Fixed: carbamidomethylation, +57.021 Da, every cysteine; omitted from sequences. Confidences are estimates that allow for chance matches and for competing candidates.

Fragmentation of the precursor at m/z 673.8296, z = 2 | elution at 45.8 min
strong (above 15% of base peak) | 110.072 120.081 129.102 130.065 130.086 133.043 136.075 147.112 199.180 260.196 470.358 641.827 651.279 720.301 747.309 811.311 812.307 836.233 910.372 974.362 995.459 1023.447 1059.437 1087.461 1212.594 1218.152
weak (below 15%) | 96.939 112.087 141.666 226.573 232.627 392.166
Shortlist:
* RM(ox)AEFCYLIK, 90%
Mods: oxidation on M2; Formula: C60H95N15O16S2; Calculated monoisotopic mass: 1345.6523 Da; Error: -5.7 ppm; Intensity explained: 47%; Bond coverage: 3 of 9; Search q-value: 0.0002; Protein match: ATP citrate lyase, alpha subunit (aclA, A0A0K2G940); Measured neutral mass: 1345.645 Da; Residues the ladder does not order: R1-C6, Y7-L8
Annotated peaks: 112.087 imm(R-NH3), 120.081 imm(F), 129.102 y1-H2O, 130.086 y1-NH3, 133.043 imm(C(cam)), 136.075 imm(Y), 147.112 y1, 260.196 y2, 811.311 b6, 1087.461 b8

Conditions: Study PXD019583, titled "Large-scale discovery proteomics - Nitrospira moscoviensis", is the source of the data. The material is from Nitrospira moscoviensis. Sample details: run type: fraction series; strain: M-1; genome: NZ_CP011801.1; material: cells; medium: NOB mineral salts medium with nitrite; setting: membrane bioreactor, steady state; extract: soluble protein fraction, high pH reversed-phase fractionated; fraction: high pH fraction 6. Protein cleavage by trypsin. Acquired on Q Exactive.